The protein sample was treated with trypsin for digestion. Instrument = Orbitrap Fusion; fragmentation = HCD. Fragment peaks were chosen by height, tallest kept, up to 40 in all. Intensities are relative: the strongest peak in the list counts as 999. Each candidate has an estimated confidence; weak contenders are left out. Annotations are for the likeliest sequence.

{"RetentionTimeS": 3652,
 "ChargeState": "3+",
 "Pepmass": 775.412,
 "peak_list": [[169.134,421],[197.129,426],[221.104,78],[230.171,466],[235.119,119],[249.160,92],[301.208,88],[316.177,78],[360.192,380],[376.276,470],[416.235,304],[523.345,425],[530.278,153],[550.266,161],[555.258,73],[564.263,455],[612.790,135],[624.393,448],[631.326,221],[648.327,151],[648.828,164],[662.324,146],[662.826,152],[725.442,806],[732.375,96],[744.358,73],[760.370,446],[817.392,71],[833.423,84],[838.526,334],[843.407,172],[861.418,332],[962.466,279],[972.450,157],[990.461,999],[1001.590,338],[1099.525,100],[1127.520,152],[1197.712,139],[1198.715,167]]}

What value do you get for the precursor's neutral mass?
2323.214 Da, obtained as 3 × (m/z − 1.00728).

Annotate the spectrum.
990.46 is b7, 725.44 is y4, 376.28 is y1, 230.17 is tag ion, 564.26 is b8^2, 624.39 is y3, 760.37 is b5, 197.13 is int PV, 523.35 is y2, 169.13 is int PV-28, 360.19 is int PVY, 1001.59 is y6, 838.53 is y5, 861.42 is b6, 416.24 is b2, 962.47 is a7, 631.33 is b4, 843.41 is b6-18, 1198.72 is y8 13C, 972.45 is b7-18, 530.28 is b3, 1127.52 is b8, 662.83 is b10^2 13C, 662.32 is b10^2, 1197.71 is y8, 612.79 is b9^2, 235.12 is int HP, 1099.53 is a8, 732.38 is a5, 301.21 is b1, 833.42 is a6, 555.26 is b8-18^2

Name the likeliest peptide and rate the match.
[+229.1629]-ADNTETEHPVYITTFK[+229.1629]
Est. probability: 0.99

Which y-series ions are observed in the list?
y1, y2, y3, y4, y5, y6 and y8.